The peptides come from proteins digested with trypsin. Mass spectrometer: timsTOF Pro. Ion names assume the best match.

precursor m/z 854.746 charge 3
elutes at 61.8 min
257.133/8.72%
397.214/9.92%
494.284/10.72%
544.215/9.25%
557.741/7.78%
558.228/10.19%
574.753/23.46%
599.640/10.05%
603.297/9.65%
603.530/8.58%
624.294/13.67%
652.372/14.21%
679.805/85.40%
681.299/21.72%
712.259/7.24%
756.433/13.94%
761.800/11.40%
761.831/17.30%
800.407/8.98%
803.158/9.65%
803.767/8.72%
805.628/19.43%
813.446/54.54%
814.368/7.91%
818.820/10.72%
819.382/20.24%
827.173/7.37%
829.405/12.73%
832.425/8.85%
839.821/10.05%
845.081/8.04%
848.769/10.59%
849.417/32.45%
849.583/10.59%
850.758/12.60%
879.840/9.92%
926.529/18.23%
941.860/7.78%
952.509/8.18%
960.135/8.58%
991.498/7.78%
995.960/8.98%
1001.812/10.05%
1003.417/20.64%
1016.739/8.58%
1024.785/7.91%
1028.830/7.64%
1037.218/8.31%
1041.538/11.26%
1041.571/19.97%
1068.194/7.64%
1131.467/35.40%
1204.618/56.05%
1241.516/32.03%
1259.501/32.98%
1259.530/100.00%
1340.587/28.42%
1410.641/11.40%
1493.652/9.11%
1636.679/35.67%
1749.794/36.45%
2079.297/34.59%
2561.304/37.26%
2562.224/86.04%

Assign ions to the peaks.
ion	m/z
y3 +SYK	397.214
y6 +FVL	756.433
y7 +G	813.446
y8 +I	926.529
y9 +D	1041.571
y10 +Y	1204.618
b4	544.215
b8	1003.417
b9 +Q	1131.467
b10 +Q	1259.530
b11^2 +V	679.805
b13 +YD	1636.679
b14 +I	1749.794
b10-18	1241.516
b11-18	1340.587
p	2562.224

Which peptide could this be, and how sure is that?
YDHQTQTEQQVYDIGFVLSYK (99%)

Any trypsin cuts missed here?
No missed cleavages.